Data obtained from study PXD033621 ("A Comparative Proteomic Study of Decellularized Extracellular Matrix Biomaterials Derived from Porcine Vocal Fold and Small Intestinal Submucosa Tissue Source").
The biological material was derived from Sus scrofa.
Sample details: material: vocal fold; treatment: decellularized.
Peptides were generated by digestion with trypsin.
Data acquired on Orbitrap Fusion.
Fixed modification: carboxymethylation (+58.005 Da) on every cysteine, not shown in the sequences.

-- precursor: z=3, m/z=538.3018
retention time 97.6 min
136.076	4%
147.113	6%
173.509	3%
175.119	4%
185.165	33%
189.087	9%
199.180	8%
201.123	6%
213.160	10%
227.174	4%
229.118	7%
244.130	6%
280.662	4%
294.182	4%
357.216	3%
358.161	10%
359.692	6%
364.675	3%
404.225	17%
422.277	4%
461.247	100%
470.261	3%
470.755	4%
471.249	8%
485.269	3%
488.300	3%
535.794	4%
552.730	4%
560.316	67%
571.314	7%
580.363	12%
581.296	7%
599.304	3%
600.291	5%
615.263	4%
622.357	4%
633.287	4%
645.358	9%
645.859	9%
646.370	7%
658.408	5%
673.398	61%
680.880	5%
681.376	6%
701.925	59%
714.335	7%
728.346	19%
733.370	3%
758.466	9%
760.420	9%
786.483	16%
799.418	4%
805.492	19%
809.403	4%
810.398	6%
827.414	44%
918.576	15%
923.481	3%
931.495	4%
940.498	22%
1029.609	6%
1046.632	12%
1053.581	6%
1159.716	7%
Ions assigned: 175.119 -> y1, 185.165 -> int VI-CO, 199.180 -> int IL-CO, 201.123 -> a2, 213.160 -> int VI, 227.174 -> int IL, 229.118 -> b2, 280.662 -> y6++, 358.161 -> b3, 404.225 -> y4, 461.247 -> y5, 470.261 -> int IEQV, 471.249 -> b4, 560.316 -> y6, 600.291 -> b5, 673.398 -> y7, 728.346 -> b6, 786.483 -> y8, 799.418 -> a7, 809.403 -> b7-H2O, 827.414 -> b7, 940.498 -> b8, 1053.581 -> b9
Sequence: LDEIEQVILVGGATR - 99%
Mods: none
Formula: C70H121N19O24
Intensity explained: 60%
Precursor neutral mass: 1611.884 Da
Residues the ladder does not order: L1-D2, G12-T14